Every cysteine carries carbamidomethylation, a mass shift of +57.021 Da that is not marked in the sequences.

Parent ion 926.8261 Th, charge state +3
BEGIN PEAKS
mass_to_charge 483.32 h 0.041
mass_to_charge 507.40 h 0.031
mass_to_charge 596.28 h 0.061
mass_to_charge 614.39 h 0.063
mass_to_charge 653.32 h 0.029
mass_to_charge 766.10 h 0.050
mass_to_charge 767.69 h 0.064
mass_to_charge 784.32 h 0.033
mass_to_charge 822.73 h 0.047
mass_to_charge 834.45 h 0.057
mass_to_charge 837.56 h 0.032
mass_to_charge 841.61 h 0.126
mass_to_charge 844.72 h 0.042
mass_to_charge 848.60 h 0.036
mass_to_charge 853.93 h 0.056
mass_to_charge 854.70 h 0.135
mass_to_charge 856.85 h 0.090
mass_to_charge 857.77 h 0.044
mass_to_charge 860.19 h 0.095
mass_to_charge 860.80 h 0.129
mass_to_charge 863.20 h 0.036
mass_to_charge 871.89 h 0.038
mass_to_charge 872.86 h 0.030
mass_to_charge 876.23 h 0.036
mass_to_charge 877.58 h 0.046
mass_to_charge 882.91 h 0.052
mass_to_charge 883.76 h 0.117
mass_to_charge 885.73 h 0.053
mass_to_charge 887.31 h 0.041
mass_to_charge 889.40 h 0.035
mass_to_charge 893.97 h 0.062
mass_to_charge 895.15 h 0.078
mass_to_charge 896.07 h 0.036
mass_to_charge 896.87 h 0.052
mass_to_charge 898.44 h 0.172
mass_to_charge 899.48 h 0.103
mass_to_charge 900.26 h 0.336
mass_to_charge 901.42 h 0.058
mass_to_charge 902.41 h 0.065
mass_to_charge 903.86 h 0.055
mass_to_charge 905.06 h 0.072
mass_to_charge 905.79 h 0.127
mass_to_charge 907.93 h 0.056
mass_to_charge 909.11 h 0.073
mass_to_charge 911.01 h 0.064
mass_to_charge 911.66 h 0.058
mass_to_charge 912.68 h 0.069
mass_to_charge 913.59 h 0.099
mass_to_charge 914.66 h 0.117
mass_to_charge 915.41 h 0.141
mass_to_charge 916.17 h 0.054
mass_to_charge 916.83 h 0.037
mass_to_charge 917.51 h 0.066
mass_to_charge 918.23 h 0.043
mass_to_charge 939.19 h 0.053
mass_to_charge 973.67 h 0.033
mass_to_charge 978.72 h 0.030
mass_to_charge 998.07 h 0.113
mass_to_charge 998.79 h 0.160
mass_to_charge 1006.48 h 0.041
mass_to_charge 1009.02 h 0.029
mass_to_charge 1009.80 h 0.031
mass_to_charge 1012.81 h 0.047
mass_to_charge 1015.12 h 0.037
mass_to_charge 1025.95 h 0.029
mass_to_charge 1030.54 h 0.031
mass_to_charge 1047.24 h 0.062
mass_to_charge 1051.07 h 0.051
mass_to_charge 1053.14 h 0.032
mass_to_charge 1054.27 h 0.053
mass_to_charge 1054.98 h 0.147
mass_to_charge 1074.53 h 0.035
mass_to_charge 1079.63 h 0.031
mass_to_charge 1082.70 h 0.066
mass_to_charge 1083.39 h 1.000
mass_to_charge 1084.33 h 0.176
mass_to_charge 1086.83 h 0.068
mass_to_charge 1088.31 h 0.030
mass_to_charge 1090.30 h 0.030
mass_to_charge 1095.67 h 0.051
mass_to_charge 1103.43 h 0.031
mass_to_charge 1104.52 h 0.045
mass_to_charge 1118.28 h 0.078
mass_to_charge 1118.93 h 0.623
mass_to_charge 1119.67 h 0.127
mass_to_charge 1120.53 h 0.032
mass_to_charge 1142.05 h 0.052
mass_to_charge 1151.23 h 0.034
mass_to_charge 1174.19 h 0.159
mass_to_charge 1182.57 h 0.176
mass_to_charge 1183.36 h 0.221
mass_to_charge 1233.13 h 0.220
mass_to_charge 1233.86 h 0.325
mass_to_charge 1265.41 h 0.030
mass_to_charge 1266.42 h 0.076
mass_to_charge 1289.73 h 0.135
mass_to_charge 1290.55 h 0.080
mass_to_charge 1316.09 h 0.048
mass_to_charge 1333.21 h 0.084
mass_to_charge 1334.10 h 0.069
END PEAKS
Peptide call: ISLTQAGLEALFESNLLDDLKNVM(ox)K
Conf.: 99%
Modified residues: oxidation on M24; Calculated monoisotopic mass: 2777.4521 Da; Precursor mass error: +1.6 ppm; Bond coverage: 12 of 24; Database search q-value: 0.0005; Protein: 26S proteasome non-ATPase regulatory subunit 5 (Psmd5, Q8BJY1); Location: 152-176; Order not fixed by the main ion series: F12-K21, N22-K25
Fragment assignments: [(507.40, "y4"), (614.39, "b6"), (841.61, "y14²⁺"), (860.19, "y23³⁺"), (898.44, "y15²⁺"), (913.59, "b9"), (998.07, "y17²⁺"), (1054.98, "y18²⁺"), (1083.39, "y19²⁺"), (1118.93, "y20²⁺"), (1182.57, "y21²⁺"), (1233.13, "y22²⁺"), (1289.73, "y23²⁺"), (1333.21, "y24²⁺")]

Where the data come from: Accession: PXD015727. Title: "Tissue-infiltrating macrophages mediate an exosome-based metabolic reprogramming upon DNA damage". The sample is from Mus musculus. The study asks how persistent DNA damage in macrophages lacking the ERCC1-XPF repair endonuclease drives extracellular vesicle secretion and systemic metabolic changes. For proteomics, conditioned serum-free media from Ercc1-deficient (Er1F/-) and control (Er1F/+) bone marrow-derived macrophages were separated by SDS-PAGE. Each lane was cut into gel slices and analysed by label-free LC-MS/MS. Experimental condition: run type: fraction series; material: bone marrow-derived macrophage conditioned medium; medium: serum-free medium; time: 24 hours culture; extract: SDS-PAGE gel slices, in-gel trypsin digest. Proteins were subjected to digestion with trypsin. Data acquired on LTQ Orbitrap. MS2 resolution: low (0.5 m/z tolerance).